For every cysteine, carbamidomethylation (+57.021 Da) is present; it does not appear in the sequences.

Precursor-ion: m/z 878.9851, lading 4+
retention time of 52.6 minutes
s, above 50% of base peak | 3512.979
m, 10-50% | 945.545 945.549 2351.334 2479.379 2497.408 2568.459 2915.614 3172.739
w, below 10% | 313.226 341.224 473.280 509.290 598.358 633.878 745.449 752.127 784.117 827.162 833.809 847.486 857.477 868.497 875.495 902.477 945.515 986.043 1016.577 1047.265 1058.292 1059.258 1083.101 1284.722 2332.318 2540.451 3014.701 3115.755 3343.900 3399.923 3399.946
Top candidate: IGGIGTVPVGRVETGMIKPGMVVTFAPTGLTTEVK
P(correct): 60%
Measured neutral mass: 3511.911 Da
Fragment annotation: 313.23 a4; 341.22 b4; 473.28 y9^2+; 598.36 b7; 784.12 b24^3+; 945.55 y9; 1016.58 y10; 1284.72 b26^2+; 2332.32 b24-H2O; 2479.38 b25-H2O; 2497.41 b25; 2540.45 a26; 2568.46 b26; 2915.61 y28; 3014.70 y29; 3115.76 y30; 3172.74 y31; 3399.92 y34; 3512.98 p

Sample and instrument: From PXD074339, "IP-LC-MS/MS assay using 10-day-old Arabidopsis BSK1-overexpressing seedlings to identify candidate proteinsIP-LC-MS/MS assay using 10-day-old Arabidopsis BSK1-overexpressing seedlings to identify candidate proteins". The sample was prepared from Arabidopsis thaliana. Experimental condition: material: seedlings; time: 10 days; extract: anti-GFP immunoprecipitation. Proteolytic enzyme: trypsin. MS/MS on timsTOF Pro, fragmentation by CID.